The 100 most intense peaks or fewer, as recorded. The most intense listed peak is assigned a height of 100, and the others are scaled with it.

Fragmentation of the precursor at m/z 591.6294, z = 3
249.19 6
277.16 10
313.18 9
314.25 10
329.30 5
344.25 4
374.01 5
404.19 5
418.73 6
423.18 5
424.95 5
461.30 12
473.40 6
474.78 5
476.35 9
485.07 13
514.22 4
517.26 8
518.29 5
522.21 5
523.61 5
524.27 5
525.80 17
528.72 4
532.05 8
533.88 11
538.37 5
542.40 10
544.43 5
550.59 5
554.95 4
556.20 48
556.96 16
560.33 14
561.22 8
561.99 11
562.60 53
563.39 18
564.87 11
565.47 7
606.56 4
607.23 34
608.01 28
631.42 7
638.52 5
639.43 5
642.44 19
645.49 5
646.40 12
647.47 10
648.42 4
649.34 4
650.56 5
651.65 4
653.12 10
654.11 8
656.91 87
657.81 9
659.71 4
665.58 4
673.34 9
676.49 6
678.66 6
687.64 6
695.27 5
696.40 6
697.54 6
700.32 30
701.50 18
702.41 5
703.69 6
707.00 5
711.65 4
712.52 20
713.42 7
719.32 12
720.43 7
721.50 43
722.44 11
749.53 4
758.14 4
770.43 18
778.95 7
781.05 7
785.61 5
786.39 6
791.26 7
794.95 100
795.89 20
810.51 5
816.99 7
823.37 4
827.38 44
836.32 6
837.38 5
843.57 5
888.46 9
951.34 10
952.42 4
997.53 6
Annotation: 313.18 is y3, 314.25 is b3-H2O, 461.30 is b4, 476.35 is y9++, 485.07 is y5, 525.80 is y10++, 560.33 is b5, 562.60 is y15+++, 607.23 is y11++, 656.91 is y12++, 673.34 is b12++, 700.32 is y7, 712.52 is y13-H2O++, 721.50 is y13++, 794.95 is y14++, 951.34 is y9, 952.42 is y9 13C
Matches:
* SPFEVYVDK(+8.01)SQGDASK(+8.01), almost certain, 99%
Modifications: a heavy SILAC label on K9 and a heavy SILAC label on K16 | Elemental formula: C65[13C]12H117N15[15N]4O28 | Monoisotopic mass: 1771.8599 Da | Error: +3.6 ppm | Share of listed intensity explained: 41% | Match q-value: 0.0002 | From protein: Filamin-A (FLNA, P21333) | Location: 368-383 | Organism: Homo sapiens | Observed mass: 1771.866 Da

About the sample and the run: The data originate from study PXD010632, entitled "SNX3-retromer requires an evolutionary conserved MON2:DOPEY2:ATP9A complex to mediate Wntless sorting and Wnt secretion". Sample species: Homo sapiens. Recorded for this sample: strain: RPE-1; material: cell lysate; extract: GFP nanotrap immunoprecipitation; silac channels: GFP (light), GFP-SNX3 (medium), GFP-SNX12 (heavy). Proteins were cut into peptides with trypsin. Data were collected with CID fragmentation on LTQ Orbitrap Velos. Fragments were measured at unit resolution, so match them within 0.5 m/z.